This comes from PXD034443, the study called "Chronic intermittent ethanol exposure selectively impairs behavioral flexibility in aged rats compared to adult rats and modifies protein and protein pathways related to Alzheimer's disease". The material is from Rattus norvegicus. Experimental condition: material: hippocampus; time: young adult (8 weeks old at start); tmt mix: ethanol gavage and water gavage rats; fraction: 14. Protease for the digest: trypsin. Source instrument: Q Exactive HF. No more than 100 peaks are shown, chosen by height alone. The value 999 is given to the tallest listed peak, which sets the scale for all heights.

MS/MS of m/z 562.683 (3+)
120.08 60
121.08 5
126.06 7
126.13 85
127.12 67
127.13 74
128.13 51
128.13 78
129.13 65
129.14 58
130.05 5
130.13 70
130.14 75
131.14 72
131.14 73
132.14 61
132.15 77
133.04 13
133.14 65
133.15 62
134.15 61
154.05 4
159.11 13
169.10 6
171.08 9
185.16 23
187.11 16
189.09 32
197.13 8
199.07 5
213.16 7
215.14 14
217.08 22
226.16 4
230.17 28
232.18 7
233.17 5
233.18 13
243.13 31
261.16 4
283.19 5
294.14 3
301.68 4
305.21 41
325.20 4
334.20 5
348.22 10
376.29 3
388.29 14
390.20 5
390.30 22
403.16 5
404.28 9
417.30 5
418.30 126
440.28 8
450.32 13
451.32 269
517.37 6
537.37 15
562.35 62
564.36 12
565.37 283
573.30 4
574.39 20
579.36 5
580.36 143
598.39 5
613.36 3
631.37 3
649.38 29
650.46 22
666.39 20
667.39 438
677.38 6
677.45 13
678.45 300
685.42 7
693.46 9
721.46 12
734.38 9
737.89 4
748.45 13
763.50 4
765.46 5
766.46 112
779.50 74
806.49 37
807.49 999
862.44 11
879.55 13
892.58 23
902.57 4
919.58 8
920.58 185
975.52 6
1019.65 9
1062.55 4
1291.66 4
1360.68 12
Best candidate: [+304.2071]-LFLEIVSEK[+304.2071], 0.99
Calculated mass: 1685.0261 Da
Intensity explained: 92%
Cleavages seen: 8 of 8
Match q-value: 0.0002
Protein: Monoacylglycerol lipase ABHD6 (Abhd6, Q5XI64)
Organism: Rattus norvegicus
Order taken from the database: none
Explained peaks:
- y1, 451.32
- y1^2+, 226.16
- y2, 580.36
- y3, 667.39
- y3^2+, 334.20
- y4, 766.46
- y5, 879.55
- b1, 418.30
- b2, 565.37
- b3, 678.45
- b4, 807.49
- b5, 920.58
- b6, 1019.65
- y2-18, 562.35
- y3-18, 649.38
- y3-18^2+, 325.20
- y4-18, 748.45
- b5-18, 902.57
- a1, 390.30
- a2, 537.37
- a3, 650.46
- a4, 779.50
- a5, 892.58
- int(VS-28), 159.11
- int(VS-18), 169.10
- int(IV-28), 185.16
- int(VS), 187.11
- int(SE-28), 189.09
- int(SE-18), 199.07
- int(IV), 213.16
- int(LE-28), 215.14
- int(SE), 217.08
- int(FL-28), 233.17
- int(LE), 243.13
- int(FL), 261.16
- int(FLE), 390.20
- F immonium, 120.08
- tag ion, 305.21
- reporter, 126.13
- reporter, 127.12
- reporter, 127.13
- reporter, 128.13
- reporter, 128.13
- reporter, 129.13
- reporter, 129.14
- reporter, 130.13
- reporter, 130.14
- reporter, 131.14
- reporter, 131.14
- reporter, 132.14
- reporter, 132.15
- reporter, 133.14
- reporter, 133.15
- reporter, 134.15
- F immonium iso1, 121.08